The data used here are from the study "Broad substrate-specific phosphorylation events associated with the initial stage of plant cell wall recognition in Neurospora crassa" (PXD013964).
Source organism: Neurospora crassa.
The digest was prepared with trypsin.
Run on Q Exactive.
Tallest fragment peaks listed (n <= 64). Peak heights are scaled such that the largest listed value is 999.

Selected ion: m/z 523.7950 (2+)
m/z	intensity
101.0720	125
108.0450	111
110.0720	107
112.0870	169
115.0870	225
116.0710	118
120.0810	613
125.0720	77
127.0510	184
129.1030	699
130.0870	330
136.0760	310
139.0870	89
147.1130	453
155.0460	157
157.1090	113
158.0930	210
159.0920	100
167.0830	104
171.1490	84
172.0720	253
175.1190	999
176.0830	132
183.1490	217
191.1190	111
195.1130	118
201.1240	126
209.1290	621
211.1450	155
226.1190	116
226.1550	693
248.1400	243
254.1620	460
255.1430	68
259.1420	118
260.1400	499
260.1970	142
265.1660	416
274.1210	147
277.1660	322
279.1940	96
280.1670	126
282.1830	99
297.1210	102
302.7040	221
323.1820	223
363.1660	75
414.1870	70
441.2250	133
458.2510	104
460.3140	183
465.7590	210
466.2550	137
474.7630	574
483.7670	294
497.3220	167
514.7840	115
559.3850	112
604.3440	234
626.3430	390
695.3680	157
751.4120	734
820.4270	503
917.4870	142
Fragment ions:
y1-H2O: 129.10
y1: 147.11
y1-NH3: 130.09
b2: 172.07
y4: 460.31
b2-NH3: 155.05
y2: 260.20
immonium Q: 101.07
y5: 559.39
First choice: GNSTQVSLIK - 0.90
PTMs: none
Formula: C44H79N13O16
Mass error: -1.3 ppm
Intensity explained: 16%
Bonds covered: 5 of 9
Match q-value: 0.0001
Protein match: 14-3-3 family protein 7 (nfh-2, Q7RVK6)
Protein positions: 73-82
Organism: Neurospora crassa
Measured neutral mass: 1045.575 Da
Stretches of unproven order: G1-N2, S3-Q5, S7-L8